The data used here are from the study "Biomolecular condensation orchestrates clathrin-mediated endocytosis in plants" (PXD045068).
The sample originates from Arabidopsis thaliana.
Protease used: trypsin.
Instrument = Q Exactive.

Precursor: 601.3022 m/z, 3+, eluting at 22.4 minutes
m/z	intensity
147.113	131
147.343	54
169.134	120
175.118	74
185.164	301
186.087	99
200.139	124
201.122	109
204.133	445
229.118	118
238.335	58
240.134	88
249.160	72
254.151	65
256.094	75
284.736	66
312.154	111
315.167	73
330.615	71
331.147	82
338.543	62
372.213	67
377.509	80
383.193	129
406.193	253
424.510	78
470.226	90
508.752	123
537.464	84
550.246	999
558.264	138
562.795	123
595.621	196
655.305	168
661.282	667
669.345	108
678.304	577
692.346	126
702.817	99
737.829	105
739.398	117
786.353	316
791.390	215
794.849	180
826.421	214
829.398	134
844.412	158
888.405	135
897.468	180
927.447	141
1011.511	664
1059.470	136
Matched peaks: 147.113 y1; 204.133 y2; 406.193 y4; 550.246 y6; 678.304 y7; 791.390 y8; 229.118 b2; 739.398 b7; 897.468 b9; 1011.511 b10; 562.795 b11²⁺; 661.282 y7-NH3; 888.405 y9-NH3; 201.122 a2; 595.621 precursor-NH3³⁺; 186.087 AN internal; 312.154 PVD internal; 383.193 PVDA internal; 470.226 PVDAS internal
Candidate: VEKPVDASANIQGSSN(deam)GK
P(correct): 0.98
Modified residues: deamidation on N16 | Calculated mass: 1800.8854 Da | Intensity explained: 58% | Backbone bonds with an ion: 9 of 17 | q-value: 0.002 | Precursor neutral mass: 1800.885 Da